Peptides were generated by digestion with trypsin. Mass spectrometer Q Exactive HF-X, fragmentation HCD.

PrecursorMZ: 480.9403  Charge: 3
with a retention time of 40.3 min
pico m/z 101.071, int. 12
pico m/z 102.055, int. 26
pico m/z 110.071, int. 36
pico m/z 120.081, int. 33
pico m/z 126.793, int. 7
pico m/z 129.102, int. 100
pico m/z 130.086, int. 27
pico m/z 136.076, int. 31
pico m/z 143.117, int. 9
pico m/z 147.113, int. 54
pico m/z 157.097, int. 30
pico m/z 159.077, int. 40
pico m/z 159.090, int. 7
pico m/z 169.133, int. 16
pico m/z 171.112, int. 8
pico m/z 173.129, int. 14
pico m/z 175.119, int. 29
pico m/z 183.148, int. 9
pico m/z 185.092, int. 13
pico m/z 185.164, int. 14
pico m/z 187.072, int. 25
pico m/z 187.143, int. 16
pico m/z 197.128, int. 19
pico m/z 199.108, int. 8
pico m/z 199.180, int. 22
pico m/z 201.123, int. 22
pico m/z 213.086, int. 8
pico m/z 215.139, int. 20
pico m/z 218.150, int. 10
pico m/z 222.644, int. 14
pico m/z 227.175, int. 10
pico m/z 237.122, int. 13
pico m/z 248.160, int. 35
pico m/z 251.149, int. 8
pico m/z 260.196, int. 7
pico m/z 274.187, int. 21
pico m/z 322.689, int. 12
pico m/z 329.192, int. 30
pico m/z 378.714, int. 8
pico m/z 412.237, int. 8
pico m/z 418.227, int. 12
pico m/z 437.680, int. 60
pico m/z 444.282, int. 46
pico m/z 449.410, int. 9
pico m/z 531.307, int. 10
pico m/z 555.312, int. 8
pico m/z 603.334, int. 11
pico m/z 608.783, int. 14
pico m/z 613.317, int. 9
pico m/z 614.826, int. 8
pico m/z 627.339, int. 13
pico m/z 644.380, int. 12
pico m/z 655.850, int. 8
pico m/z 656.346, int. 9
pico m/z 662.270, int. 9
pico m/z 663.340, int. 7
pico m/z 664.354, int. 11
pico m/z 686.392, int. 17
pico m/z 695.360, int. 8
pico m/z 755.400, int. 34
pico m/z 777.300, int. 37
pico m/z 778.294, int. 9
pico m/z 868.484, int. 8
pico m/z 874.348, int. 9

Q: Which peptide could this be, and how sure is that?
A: LLREDQLEPVTK
Confidence in the match: 99%

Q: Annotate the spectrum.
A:
147.113,y1
248.160,y2
444.282,y4
222.644,y4^2
664.354,y11^2
227.175,b2
627.339,b5
755.400,b6
868.484,b7
129.102,y1-H2O
130.086,y1-NH3
555.312,y5-H2O
655.850,y11-NH3^2
199.180,a2
101.071,Imm-Q
102.055,Imm-E
656.346,y11-NH3^2+i

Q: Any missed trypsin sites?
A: It contains 1, located after R3.

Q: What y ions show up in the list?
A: y1, y2, y4 and y11.

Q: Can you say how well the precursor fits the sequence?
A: From the calculated m/z, 480.9401, an error of +0.5 ppm follows.